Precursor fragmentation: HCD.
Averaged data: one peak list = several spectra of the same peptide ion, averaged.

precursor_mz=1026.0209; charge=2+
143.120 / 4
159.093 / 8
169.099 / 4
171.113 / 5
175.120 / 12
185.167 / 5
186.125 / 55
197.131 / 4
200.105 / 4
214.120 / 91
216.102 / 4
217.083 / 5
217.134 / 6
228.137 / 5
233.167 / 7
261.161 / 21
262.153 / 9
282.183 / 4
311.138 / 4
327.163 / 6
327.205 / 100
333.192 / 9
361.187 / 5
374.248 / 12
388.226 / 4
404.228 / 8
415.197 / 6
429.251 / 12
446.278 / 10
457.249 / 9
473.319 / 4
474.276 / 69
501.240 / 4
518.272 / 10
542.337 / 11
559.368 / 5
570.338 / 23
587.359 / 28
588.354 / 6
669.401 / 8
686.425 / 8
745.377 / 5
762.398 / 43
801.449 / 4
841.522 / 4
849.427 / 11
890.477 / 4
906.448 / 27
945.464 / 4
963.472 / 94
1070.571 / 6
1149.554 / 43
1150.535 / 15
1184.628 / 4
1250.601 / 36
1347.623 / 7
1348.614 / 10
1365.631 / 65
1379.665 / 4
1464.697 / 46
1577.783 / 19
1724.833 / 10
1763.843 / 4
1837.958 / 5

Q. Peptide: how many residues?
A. 19 residues in total.

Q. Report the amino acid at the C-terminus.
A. The residue is arginine (R).

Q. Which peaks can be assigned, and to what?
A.
m/z 159.093: immonium W
m/z 175.120: y(1)
m/z 186.125: a(2)
m/z 214.120: b(2)
m/z 217.083: int DT
m/z 233.167: int LF-CO
m/z 261.161: int LF
m/z 262.153: y(2)
m/z 327.205: b(3)
m/z 333.192: y(3)
m/z 374.248: int LFL
m/z 404.228: y(4)
m/z 446.278: a(4)
m/z 473.319: int VLFL
m/z 474.276: b(4)
m/z 501.240: y(5)-NH3
m/z 518.272: y(5)
m/z 559.368: a(5)
m/z 587.359: b(5)
m/z 588.354: b(5)+i
m/z 686.425: b(6)
m/z 762.398: y(7)
m/z 849.427: y(8)
m/z 906.448: y(9)
m/z 945.464: y(10)-H2O
m/z 963.472: y(10)
m/z 1070.571: b(9)-H2O
m/z 1149.554: y(11)
m/z 1184.628: b(11)-H2O
m/z 1250.601: y(12)
m/z 1347.623: y(13)-H2O
m/z 1348.614: y(13)-NH3
m/z 1365.631: y(13)
m/z 1464.697: y(14)
m/z 1577.783: y(15)

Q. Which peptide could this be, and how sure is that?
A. (cam)-GVLFLVDTWGGSPFNAASR
Confidence: firm
Other possibilities: nothing close

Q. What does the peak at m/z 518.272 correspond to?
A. Identity of m/z 518.272: y(5) - the last 5 residues (NAASR), charge 1+.

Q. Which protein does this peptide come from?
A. PTS system mannose-specific EIIAB component (manX, P69797), residues 61 to 79.